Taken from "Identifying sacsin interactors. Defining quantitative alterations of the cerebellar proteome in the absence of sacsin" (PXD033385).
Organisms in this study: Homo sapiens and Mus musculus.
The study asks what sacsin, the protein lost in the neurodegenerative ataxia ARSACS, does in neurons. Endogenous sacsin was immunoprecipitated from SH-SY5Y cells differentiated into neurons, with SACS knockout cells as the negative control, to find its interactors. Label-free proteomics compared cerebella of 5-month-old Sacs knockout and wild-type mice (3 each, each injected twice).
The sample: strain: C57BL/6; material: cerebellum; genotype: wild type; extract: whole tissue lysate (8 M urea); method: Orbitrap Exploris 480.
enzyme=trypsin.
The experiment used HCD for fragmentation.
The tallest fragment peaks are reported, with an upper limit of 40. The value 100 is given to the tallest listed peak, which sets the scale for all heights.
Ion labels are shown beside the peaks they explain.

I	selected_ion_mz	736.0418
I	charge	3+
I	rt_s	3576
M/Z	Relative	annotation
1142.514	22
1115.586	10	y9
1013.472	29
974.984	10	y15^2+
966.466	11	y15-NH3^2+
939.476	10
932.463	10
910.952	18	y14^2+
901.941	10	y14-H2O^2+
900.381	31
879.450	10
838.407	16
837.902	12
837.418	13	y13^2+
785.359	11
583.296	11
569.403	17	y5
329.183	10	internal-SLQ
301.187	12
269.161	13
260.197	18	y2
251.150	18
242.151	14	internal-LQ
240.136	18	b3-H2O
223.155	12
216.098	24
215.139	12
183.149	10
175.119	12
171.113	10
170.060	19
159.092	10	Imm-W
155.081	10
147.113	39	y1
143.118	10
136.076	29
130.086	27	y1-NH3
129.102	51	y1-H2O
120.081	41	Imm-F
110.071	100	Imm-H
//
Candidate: GSLQFEDKWDFM[+15.9949]HPIVLK
Probability correct: 0.90
Competing matches: none close
Modified residues: oxidation on M12
Molecular formula: C103H152N24O28S
Calculated monoisotopic mass: 2205.0929 Da
Precursor error: +4.8 ppm
Matched intensity: 54%
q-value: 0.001
From protein: Cullin-5 (Cul5, Q9D5V5)
Location: 11-28
Neutral mass: 2205.104 Da
Residues whose order the peaks leave open: G1-L3, E6-W9, D10-H13, P14-V16